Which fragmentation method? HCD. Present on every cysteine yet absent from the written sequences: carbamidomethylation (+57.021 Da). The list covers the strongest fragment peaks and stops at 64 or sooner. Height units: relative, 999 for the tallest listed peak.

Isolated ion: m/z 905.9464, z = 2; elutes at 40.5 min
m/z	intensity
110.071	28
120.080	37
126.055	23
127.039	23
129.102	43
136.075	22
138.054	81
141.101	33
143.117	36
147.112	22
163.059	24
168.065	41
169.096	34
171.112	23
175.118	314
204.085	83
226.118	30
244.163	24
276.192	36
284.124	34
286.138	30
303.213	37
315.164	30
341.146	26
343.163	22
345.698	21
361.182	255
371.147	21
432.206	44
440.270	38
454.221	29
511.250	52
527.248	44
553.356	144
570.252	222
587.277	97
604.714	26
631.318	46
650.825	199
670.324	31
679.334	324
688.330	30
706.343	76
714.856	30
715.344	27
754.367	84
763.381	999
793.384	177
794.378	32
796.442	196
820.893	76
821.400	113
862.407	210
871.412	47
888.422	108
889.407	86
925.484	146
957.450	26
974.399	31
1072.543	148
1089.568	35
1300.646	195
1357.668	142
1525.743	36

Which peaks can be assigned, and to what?
y14++ = 763.381, y12++ = 679.334, y1 = 175.118, y11++ = 650.825, y7 = 796.442, y11 = 1300.646, y9 = 1072.543, y8 = 925.484, y4 = 553.356, y12 = 1357.668, y15++ isotope = 821.400, y14-H2O++ = 754.367, y13-NH3++ = 706.343, y15++ = 820.893, b6 = 511.250, y3 = 440.270, imm. F = 120.080, y2 = 303.213, y14 = 1525.743, a2 = 143.117, int PA = 169.096, int DPA = 284.124, int PA-CO = 141.101, y12-H2O++ = 670.324, b3 = 286.138, int PAG = 226.118, y13++ = 714.856, imm. H = 110.071, int DPAG = 341.146, b2 = 171.112

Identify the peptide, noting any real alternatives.
GLDPAGPMFEGADIHKR (prob. 99%)

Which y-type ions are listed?
y1, y2, y3, y4, y7, y8, y9, y11, y12, y13, y14 and y15.

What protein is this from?
Endothelial lipase (LIPG, Q9Y5X9), residues 191 to 207.

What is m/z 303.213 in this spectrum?
That peak, m/z 303.213, is y2: the last 2 residues (KR), charge 1+.

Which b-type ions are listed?
b2, b3 and b6.